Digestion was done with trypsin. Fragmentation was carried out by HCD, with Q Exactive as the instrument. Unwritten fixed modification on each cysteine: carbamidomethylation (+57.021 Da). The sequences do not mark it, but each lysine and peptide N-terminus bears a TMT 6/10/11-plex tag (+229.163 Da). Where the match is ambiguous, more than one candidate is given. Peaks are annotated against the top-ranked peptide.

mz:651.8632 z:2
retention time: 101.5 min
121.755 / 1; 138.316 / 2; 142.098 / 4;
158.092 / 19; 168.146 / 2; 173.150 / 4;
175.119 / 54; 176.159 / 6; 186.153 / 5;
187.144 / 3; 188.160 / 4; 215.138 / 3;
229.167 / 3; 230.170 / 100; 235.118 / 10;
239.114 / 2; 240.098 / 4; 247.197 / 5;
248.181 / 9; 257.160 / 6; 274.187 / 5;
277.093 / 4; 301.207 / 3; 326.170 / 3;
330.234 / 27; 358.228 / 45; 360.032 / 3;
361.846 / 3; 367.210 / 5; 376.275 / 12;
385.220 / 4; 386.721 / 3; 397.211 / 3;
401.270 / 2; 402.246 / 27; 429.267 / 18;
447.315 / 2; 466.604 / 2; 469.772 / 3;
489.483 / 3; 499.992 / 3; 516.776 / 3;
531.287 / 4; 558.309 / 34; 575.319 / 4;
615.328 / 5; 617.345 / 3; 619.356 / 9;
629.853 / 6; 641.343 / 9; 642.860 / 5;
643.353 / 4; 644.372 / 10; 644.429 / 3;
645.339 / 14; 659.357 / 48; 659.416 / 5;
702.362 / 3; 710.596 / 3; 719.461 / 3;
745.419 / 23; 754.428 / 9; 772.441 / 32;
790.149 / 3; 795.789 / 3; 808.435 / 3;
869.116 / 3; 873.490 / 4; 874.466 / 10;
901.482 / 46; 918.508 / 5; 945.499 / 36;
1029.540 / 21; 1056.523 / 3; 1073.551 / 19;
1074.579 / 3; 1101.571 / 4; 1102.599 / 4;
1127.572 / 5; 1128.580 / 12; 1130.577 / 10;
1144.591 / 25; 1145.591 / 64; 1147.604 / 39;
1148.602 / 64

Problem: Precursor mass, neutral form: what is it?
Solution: The expression (m/z − 1.00728) × 2 evaluates to 1301.712 Da.

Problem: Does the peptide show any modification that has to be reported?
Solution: No, none to report.

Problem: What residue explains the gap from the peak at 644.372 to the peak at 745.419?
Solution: The distance between the peaks is 101.047, which fits the residue mass of threonine (T), 101.048.

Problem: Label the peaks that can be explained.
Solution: 175.119 [y1] | 274.187 [y2] | 402.246 [y3] | 531.287 [y4] | 644.372 [y5] | 745.419 [y6] | 874.466 [y7] | 945.499 [y8] | 358.228 [b1] | 429.267 [b2] | 558.309 [b3] | 659.357 [b4] | 772.441 [b5] | 901.482 [b6] | 1029.540 [b7] | 158.092 [y1-NH3] | 257.160 [y2-NH3] | 385.220 [y3-NH3] | 641.343 [b4-H2O] | 754.428 [b5-H2O] | 330.234 [a1] | 401.270 [a2] | 873.490 [a6] | 642.860 [prec-H2O^2+] | 643.353 [prec-NH3^2+] | 187.144 [internal-TL-CO] | 215.138 [internal-TL] | 230.170 [intact tag]

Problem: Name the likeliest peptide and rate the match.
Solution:
* QAETLEQVR - 99%

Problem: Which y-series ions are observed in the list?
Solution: y1, y2, y3, y4, y5, y6, y7 and y8.

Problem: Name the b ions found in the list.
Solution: b1, b2, b3, b4, b5, b6 and b7.